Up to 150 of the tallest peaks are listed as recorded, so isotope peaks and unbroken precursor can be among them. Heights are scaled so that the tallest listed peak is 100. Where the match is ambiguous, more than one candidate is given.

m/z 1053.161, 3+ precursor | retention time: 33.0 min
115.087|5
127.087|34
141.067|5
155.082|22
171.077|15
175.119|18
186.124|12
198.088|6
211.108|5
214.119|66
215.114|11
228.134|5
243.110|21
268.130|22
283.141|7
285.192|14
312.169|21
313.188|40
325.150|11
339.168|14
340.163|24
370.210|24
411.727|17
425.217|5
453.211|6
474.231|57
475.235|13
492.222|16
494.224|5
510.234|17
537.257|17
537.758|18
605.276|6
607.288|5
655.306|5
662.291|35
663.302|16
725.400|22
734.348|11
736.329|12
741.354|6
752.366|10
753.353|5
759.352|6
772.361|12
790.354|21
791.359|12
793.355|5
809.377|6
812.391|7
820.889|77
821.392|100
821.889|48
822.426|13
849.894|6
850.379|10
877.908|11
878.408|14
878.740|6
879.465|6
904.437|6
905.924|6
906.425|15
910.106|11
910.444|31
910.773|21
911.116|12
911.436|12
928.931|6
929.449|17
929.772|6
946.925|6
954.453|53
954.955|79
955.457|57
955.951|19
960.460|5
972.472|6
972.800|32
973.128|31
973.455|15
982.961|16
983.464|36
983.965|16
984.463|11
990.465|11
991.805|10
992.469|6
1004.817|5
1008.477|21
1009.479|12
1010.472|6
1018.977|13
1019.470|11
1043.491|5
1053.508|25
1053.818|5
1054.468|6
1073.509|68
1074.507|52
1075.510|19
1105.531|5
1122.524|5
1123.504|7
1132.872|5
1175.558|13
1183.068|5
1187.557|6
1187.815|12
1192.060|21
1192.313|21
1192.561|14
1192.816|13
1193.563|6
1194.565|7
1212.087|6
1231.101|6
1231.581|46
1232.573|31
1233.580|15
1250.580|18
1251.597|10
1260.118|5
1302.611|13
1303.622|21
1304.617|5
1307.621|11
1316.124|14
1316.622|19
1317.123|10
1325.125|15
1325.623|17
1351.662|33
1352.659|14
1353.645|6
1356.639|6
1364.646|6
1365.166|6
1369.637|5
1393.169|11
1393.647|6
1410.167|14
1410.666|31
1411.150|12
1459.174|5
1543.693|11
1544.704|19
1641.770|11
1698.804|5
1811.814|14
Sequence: GGAGPP[+15.9949]GP[+15.9949]EGGKGAAGPP[+15.9949]GPP[+15.9949]GAAGTP[+15.9949]GLQGMP[+15.9949]GER [75%]
Identified fragments:
mz,ion
175.119,y1+
474.231,y4+
605.276,y5+
662.291,y6+
790.354,y7+
960.460,y9+
1073.509,y10+
537.257,y10++
1231.581,y12+
1302.611,y13+
772.361,y16++
820.889,y17++
905.924,y19++
954.453,y20++
982.961,y21++
243.110,b4+
340.163,b5+
453.211,b6+
510.234,b7+
1122.524,b14+
1250.580,b16+
759.352,b19++
992.469,b25++
607.288,y12-H2O++
1356.639,y14-NH3+
1194.565,y27-H2O++
1316.124,y29-NH3++
492.222,b7-H2O+
1175.558,b15-H2O+
954.955,b24-H2O++
983.464,b25-H2O++
215.114,a4+
312.169,a5+
425.217,a6+
268.130,internal GPP[+15.9949]
283.141,internal GAGP
325.150,internal GPP[+15.9949]G
339.168,internal AGPP[+15.9949]
475.235,y4+ 13C
537.758,y10++ 13C
791.359,y7+ 13C
821.392,y17++ 13C
821.889,y17++ 13C2
955.457,b24-H2O++ 13C
955.951,b24-H2O++ 13C2
983.965,b25-H2O++ 13C
984.463,b25-H2O++ 13C2
1074.507,y10+ 13C
1075.510,y10+ 13C2
1232.573,y12+ 13C
1233.580,y12+ 13C2
1316.622,y29-NH3++ 13C
1317.123,y29-NH3++ 13C2

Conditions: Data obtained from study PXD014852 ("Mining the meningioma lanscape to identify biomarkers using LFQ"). The sample analysed here came from Homo sapiens. Recorded for this sample: material: brain tumor tissue; clinical group: meningioma. Peptides were generated by digestion with trypsin. MS/MS on Q Exactive, fragmentation by HCD.